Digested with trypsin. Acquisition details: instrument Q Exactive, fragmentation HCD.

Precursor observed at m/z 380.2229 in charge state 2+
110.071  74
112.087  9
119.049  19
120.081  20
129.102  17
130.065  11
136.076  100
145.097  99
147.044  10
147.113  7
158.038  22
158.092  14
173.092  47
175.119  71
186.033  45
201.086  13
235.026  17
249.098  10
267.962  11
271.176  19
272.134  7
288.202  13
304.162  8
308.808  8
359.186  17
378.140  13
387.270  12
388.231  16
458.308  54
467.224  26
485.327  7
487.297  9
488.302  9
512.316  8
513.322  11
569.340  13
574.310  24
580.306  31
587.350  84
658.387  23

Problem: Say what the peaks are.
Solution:
145.097 → a2
587.350 → y5
175.119 → y1
458.308 → y4
173.092 → b2
658.387 → y6
271.176 → y2-NH3
158.092 → y1-NH3
288.202 → y2
201.086 → internal AE
569.340 → y5-H2O
387.270 → y3
112.087 → R-NH3 immonium

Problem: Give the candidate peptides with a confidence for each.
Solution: TAEAVLR - 99%

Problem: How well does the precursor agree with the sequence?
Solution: Calculated m/z 380.2216 implies an error of +3.4 ppm.

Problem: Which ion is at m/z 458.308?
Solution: m/z 458.308 = y4; the last 4 residues (AVLR), charge 1+.

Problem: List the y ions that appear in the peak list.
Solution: y1, y2, y3, y4, y5 and y6.

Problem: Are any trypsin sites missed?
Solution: Zero.